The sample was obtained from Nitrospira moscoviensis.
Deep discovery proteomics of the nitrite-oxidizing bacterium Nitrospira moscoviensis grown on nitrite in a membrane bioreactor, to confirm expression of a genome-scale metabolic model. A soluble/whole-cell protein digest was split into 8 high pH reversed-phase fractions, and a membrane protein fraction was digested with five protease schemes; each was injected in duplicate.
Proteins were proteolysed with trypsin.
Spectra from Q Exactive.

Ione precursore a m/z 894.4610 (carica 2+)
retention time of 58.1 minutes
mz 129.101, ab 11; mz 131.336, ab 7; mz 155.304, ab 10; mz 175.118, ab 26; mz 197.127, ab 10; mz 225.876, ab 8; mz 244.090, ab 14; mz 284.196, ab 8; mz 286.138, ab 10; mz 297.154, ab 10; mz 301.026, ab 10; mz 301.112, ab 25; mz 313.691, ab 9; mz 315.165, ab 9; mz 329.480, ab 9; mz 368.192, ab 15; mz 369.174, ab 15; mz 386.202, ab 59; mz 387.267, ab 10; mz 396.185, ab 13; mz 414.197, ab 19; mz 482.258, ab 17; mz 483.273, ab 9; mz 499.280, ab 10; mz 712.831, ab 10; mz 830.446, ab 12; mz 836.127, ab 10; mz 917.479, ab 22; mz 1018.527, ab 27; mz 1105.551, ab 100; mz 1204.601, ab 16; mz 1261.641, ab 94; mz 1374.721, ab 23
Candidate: AGDGLIGVSTSGNSANLVR
Estimated confidence: 99%
Mods: none
Calculated monoisotopic mass: 1786.9173 Da
Precursor mass error: -5.5 ppm
Bonds covered: 11 of 18
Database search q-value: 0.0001
Protein match: Phosphoheptose isomerase (gmhA, A0A088ND31)
Neutral mass: 1786.907 Da
Labelled peaks:
ion	m/z
y1	175.118
b3	244.090
GLI internal	284.196
DGL internal	286.138
b4	301.112
a5	386.202
y3	387.267
b5-H2O	396.185
b5	414.197
y8	830.446
y9	917.479
y10	1018.527
y11	1105.551
y12	1204.601
y13	1261.641
y14	1374.721